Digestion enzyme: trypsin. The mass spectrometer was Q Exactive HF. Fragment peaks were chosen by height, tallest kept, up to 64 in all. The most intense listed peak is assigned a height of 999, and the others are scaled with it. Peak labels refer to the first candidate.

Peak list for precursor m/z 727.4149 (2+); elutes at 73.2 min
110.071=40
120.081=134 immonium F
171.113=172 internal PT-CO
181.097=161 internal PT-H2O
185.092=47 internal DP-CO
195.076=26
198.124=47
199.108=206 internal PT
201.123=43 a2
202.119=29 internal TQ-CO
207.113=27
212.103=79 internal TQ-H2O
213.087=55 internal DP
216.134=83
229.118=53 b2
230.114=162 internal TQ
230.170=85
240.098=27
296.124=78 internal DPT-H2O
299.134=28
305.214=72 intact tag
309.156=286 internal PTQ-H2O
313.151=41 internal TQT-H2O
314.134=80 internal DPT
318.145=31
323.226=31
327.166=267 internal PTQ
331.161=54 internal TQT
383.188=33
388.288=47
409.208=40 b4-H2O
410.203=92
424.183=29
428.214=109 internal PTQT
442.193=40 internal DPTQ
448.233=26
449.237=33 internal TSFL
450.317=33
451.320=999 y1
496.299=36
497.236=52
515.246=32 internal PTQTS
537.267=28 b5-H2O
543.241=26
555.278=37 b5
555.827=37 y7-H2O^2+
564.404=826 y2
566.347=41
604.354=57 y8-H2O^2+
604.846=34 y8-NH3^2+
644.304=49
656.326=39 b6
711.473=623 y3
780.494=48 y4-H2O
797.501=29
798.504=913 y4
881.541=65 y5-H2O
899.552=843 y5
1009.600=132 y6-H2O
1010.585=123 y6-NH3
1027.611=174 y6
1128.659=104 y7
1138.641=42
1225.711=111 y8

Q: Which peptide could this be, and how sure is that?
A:
- LDPTQTSFLK(+304.21) | secure